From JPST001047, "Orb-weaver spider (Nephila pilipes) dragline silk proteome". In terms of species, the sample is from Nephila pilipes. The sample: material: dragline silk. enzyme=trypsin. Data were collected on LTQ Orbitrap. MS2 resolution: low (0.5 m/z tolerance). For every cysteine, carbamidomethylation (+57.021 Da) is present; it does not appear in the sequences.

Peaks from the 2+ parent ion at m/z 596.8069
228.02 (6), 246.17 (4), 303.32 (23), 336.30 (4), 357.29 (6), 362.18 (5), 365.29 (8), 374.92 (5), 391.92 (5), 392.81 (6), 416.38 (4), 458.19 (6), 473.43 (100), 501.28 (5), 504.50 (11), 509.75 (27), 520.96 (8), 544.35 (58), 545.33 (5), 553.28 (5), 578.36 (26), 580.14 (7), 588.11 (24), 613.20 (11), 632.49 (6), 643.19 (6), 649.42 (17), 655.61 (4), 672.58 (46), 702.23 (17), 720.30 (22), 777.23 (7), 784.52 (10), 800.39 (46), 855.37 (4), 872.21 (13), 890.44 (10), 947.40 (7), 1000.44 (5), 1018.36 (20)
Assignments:
b3-H2O: 228.02
b3: 246.17
y2: 303.32
a4: 365.29
y3: 416.38
y4: 473.43
y9(2+): 509.75
y5: 544.35
y5 iso1: 545.33
y10(2+): 553.28
b6: 649.42
y6: 672.58
b7-H2O: 702.23
b7: 720.30
b8: 777.23
y7: 800.39
b9-H2O: 872.21
b9: 890.44
y8: 947.40
b10 or y9: 1018.36
Sequences that fit:
  SSAFQQAGIQR, 99%
Molecular formula: C50H81N17O17 | Precursor mass error: -0.3 ppm | Matched intensity: 73% | Peptide ends: one end was not made by the enzyme | Residues whose order the peaks leave open: Q10-R11